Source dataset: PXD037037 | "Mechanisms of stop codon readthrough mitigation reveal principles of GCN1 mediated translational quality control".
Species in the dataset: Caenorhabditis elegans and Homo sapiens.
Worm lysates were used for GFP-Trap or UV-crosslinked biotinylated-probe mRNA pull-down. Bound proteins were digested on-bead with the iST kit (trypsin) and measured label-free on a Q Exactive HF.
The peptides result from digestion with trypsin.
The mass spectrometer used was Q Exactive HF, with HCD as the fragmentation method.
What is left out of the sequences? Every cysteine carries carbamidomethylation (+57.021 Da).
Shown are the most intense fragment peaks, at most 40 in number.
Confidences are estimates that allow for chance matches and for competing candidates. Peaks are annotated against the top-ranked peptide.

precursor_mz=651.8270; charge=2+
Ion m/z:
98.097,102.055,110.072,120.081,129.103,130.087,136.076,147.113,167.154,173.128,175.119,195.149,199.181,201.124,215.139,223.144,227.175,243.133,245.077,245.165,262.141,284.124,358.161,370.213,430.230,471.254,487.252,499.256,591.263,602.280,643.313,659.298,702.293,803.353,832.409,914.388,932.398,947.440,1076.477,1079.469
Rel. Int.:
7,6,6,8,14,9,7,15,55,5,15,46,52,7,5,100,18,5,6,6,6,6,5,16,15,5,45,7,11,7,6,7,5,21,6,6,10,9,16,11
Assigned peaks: 147.113 is y1 +K, 262.141 is y2 +D, 591.263 is y5 +AEE, 832.409 is y7 +IQ, 947.440 is y8 +D, 1076.477 is y9 +E, 227.175 is b2 +LL, 471.254 is b4 +ED, 129.103 is y1-H2O, 130.087 is y1-NH3, 702.293 is y6-NH3, 199.181 is a2, 643.313 is prec-NH3++, 358.161 is int LED, 102.055 is Imm-E
Match: LLEDIQAEEDK 0.99
Mods: none | Chemical formula: C55H91N13O23 | Precursor error: +3.4 ppm | Source protein: MYOsin heavy chain structural genes (myo-5, Q21000) | Residues whose order the peaks leave open: I5-Q6, A7-E9